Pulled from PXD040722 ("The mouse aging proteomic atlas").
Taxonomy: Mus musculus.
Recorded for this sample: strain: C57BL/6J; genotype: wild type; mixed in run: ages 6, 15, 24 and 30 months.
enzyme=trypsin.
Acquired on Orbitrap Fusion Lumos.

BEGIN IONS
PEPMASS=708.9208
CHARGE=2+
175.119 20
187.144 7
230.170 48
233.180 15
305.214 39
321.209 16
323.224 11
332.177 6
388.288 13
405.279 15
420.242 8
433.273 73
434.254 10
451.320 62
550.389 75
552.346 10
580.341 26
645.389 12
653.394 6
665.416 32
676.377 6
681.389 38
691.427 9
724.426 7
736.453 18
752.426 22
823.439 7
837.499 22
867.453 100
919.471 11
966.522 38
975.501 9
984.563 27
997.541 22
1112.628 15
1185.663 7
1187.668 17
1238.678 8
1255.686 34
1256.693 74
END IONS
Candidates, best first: {"[+304.2071]-QFTADVK[+304.2071]": "99%"}
Formula: C52[13C]14H107N11[15N]4O18; Calculated monoisotopic mass: 1415.8270 Da; Precursor mass error: +0.1 ppm; Bonds covered: 6 of 6; Protein: Protein SGT1 homolog (Sugt1, Q9CX34); Neutral mass: 1415.827 Da; Residues the ladder does not order: none
Peak identities: y1 (451.320) | y2 (550.389) | y3 (665.416) | y4 (736.453) | y5 (837.499) | y6 (984.563) | b1 (433.273) | b2 (580.341) | b3 (681.389) | b4 (752.426) | b5 (867.453) | b6 (966.522) | a1 (405.279) | a2 (552.346) | a3 (653.394) | a4 (724.426) | cleaved tag (305.214)